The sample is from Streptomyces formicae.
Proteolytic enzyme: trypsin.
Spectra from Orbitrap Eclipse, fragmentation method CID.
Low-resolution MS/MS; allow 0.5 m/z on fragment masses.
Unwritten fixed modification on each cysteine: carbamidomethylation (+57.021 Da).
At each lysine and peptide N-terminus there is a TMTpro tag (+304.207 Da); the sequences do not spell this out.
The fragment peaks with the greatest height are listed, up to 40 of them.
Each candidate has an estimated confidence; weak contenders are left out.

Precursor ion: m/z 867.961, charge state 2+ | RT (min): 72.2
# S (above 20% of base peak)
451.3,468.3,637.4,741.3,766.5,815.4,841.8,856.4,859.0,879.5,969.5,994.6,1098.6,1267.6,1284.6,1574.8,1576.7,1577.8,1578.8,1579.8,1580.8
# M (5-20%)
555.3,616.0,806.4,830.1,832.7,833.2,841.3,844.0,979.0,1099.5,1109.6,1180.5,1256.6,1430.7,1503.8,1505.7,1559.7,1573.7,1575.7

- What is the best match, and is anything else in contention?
  YSADDIEWK
Assignment confidence: 99%

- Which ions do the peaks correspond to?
  451.3 y1+, 468.3 b1+, 555.3 b2+, 637.4 y2+, 741.3 b4+, 766.5 y3+, 856.4 b5+, 859.0 prec-H2O++, 879.5 y4+, 969.5 b6+, 994.6 y5+, 1098.6 b7+, 1099.5 b7+ 13C, 1109.6 y6+, 1180.5 y7+, 1256.6 a8+, 1267.6 y8+, 1284.6 b8+

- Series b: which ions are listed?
  b1, b2, b4, b5, b6, b7 and b8.

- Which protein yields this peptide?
  Glutamate-binding protein of ABC transporter system (KY5_5909c, A0A291QHD0), residues 75 to 83.

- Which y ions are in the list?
  y1, y2, y3, y4, y5, y6, y7 and y8.